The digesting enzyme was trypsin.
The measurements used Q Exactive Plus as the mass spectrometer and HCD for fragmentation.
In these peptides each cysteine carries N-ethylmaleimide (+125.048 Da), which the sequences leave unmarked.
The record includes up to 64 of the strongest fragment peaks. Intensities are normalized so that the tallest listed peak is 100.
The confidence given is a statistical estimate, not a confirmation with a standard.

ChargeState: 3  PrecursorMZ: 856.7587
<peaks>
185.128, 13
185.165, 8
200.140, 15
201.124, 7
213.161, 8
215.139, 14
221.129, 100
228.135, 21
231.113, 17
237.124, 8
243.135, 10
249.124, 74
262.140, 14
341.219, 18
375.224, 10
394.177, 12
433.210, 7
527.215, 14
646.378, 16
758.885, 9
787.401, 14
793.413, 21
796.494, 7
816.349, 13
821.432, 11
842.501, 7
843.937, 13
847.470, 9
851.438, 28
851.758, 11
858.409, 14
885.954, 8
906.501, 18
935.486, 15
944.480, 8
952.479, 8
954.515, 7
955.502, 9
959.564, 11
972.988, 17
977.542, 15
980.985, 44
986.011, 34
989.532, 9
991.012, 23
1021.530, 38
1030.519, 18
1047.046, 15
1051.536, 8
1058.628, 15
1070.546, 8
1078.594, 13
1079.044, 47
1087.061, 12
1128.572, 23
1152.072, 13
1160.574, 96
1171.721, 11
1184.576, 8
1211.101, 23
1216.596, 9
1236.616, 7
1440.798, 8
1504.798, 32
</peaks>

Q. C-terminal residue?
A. Lysine (K)

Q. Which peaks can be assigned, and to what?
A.
- y2, 262.140
- y3, 375.224
- y6, 646.378
- y7, 793.413
- y8, 906.501
- y9, 977.542
- y10, 1078.594
- y14, 1504.798
- y15++, 821.432
- y16++, 885.954
- y17++, 935.486
- y18++, 986.011
- y19++, 1021.530
- y20++, 1079.044
- y21++, 1160.574
- y22++, 1211.101
- b2, 249.124
- b4, 527.215
- y8-CH4SO, 842.501
- y14-CH4SO, 1440.798
- y19-CH4SO++, 989.532
- y20-CH4SO++, 1047.046
- y21-CH4SO++, 1128.572
- y21-NH3++, 1152.072
- b2-H2O, 231.113
- b3-H2O, 394.177
- a2, 221.129
- internal-AL, 185.128
- internal-TV, 201.124
- internal-LT, 215.139
- internal-EL, 243.135
- internal-TALM[+15.9949], 433.210

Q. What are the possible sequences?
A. FTYDATVEHPSELTALM[+15.9949]SALIDK
Match probability: 99%
Next best: none

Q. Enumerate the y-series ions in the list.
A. y2, y3, y6, y7, y8, y9, y10, y14, y15, y16, y17, y18, y19, y20, y21 and y22.

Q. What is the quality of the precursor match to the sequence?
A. Against the calculated m/z of 856.7561, the error is +3.0 ppm.